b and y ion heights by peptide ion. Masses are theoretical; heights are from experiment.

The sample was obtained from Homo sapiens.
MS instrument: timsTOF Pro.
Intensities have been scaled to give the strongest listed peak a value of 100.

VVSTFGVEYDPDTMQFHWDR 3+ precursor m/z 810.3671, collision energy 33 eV
286.176 41 b3
290.146 50 y2
387.224 30 b4
476.225 39 y3
534.292 63 b5
560.753 51 y8(2+)
591.314 37 b6
613.284 50 y4
618.267 41 y9(2+)
666.793 79 y10(2+)
690.382 30 b7
724.307 32 y11(2+)
760.353 34 y5
805.838 60 y12(2+)
819.425 44 b8
870.360 70 y13(2+)
888.411 63 y6
919.894 38 y14(2+)
948.404 100 y15(2+)
982.488 23 b9
1019.452 12 y7
1021.939 52 y16(2+)
1072.463 12 y17(2+)
1097.515 39 b10
1115.979 92 y18(2+)
1447.606 12 y11

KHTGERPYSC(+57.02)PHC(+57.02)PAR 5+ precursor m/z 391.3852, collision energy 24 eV
277.140 72 b5(2+)
320.653 72 y5(2+)
343.209 67 y3
369.179 33 y6(2+)
449.195 100 y7(2+)
503.239 65 y4
622.769 76 y10(2+)
640.298 41 y5
737.351 42 y6
984.414 47 y8

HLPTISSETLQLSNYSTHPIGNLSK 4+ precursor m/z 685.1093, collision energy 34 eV
234.145 46 y2
251.150 67 b2
433.248 72 y8(2+)
449.251 62 b4
461.272 51 y4
483.748 74 b9(2+)
483.772 81 y9(2+)
518.293 42 y5
527.288 74 y10(2+)
540.290 48 b10(2+)
562.335 37 b5
631.377 23 y6
649.367 32 b6
665.841 68 y12(2+)
709.357 48 y13(2+)
728.430 71 y7
736.399 30 b7
765.899 41 y14(2+)
829.928 100 y15(2+)
865.441 51 b8
865.489 27 y8
966.489 30 b9
966.537 28 y9
1053.569 34 y10
1079.573 28 b10
1207.632 38 b11

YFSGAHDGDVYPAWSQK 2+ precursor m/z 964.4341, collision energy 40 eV
362.203 74 y3
548.283 100 y4
663.289 67 b6
716.373 73 y6
879.436 33 y7
950.364 77 b9
1049.432 38 b10
1150.553 31 y10
1212.496 85 b11
1566.665 36 b14